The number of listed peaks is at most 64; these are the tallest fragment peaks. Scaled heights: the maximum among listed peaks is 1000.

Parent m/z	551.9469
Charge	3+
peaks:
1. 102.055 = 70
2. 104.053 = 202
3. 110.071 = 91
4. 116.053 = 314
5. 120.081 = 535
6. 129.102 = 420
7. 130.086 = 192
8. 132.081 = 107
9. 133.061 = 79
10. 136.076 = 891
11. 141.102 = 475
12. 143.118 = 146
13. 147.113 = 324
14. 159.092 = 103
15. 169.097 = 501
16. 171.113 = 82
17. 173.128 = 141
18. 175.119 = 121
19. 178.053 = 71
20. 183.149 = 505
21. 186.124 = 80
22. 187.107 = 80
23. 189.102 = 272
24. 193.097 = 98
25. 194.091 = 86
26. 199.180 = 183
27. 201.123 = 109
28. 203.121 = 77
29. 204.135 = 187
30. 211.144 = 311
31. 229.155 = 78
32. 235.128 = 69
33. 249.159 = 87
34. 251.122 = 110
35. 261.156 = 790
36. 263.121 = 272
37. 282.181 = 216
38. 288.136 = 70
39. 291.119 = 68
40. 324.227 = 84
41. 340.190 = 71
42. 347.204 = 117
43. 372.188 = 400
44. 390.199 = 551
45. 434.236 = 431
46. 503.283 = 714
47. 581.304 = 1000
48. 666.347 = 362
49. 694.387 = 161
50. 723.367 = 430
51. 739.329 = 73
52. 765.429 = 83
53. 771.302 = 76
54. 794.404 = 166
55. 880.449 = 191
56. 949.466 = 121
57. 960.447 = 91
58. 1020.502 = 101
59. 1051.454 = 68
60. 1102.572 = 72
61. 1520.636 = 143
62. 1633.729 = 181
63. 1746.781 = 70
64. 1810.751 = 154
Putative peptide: GLTM(+15.99)QQVDAIFSATR
Conf.: firm, 99%
Modifications: oxidation on M4 | Formula: C70H116N20O24S | Theoretical neutral mass: 1652.8192 Da | Precursor mass error: -0.2 ppm | Share of listed intensity explained: 22% | Bonds covered: 8 of 14 | Observed mass: 1652.819 Da
Annotated peaks: 104.053 is immonium M, 120.081 is immonium F, 143.118 is a2, 171.113 is b2, 175.119 is y1, 347.204 is y3, 434.236 is y4, 581.304 is y5, 694.387 is y6, 765.429 is y7, 880.449 is y8, 960.447 is b9

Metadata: The peptides come from proteins digested with trypsin. Processing: isotope clusters collapsed and converted to charge 1; other peaks left as measured.